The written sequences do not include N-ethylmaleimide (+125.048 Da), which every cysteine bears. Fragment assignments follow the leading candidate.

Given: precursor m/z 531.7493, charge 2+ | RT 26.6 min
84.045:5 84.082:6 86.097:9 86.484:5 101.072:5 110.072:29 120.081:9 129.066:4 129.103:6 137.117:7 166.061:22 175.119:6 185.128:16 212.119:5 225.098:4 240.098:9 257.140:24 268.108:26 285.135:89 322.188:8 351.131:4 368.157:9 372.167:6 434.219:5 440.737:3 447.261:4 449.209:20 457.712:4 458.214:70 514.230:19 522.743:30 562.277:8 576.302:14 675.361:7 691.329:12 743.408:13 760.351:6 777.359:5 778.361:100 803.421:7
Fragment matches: 185.128 y1, 447.261 y3, 576.302 y4, 691.329 y5, 778.361 y6, 458.214 y7++, 285.135 b2, 372.167 b3, 760.351 y6-H2O, 449.209 y7-H2O++, 257.140 a2, 522.743 precursor-H2O++, 225.098 HS internal, 84.045 immonium E-H2O, 110.072 immonium H, 120.081 immonium F
Match: FHSDEYVR(+10.01) (very high, 99%)
PTMs: a heavy SILAC label on R8 | Molecular formula: C41[13C]6H65N9[15N]4O15 | Theoretical neutral mass: 1061.4806 Da | Precursor mass error: +3.3 ppm | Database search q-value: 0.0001 | Residues whose order the peaks leave open: Y6-V7

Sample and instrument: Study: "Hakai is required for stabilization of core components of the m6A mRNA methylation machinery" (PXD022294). Derived from Drosophila melanogaster. Recorded for this sample: strain: S2R+; material: cells; silac mix: Hakai knockdown (heavy) vs lacZ control knockdown (light), forward. The protein sample was treated with trypsin for digestion. For these measurements the instrument was Q Exactive Plus and fragmentation was done by HCD.